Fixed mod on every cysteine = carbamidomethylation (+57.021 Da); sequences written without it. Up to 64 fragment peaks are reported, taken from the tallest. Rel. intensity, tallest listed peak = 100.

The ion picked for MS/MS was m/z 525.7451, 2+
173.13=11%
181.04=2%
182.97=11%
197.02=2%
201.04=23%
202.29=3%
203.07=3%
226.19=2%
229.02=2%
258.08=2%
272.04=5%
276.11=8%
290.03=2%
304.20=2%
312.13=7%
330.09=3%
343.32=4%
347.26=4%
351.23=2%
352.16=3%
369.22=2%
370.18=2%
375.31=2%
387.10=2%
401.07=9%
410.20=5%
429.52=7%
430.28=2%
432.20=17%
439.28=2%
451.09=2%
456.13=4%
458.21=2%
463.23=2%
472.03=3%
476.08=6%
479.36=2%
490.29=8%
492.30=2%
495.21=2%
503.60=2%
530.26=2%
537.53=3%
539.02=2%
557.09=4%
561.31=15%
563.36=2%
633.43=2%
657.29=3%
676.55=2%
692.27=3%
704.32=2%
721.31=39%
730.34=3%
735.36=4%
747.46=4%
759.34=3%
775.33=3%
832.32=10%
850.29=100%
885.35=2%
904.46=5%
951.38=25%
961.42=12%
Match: VTECEGVEK
P(correct): 99%
Modifications: only the fixed ones
Molecular formula: C42H71N11O18S
Error: +5.4 ppm
Matched intensity: 67%
Bond coverage: 7 of 8
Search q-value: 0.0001
Stretches of unproven order: G6-V7
Assignments:
- 276.11: y2
- 432.20: y4
- 561.31: y5
- 721.31: y6
- 850.29: y7
- 951.38: y8
- 201.04: b2
- 330.09: b3
- 490.29: b4
- 775.33: b7
- 904.46: b8
- 258.08: y2-H2O
- 832.32: y7-H2O
- 182.97: b2-H2O
- 312.13: b3-H2O
- 173.13: a2

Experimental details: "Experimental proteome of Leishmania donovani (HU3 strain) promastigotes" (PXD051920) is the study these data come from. The sample was taken from Leishmania donovani. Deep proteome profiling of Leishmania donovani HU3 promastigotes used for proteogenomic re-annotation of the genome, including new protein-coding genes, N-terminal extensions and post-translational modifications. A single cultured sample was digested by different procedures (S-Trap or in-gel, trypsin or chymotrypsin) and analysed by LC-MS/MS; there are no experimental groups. Conditions of this sample: strain: HU3; material: promastigote cells; time: mid-logarithmic growth phase; medium: RPMI with 10% fetal bovine serum and hemin. The proteins underwent trypsin digestion. Data were collected on LTQ Orbitrap Velos. MS2 resolution: low (0.5 m/z tolerance).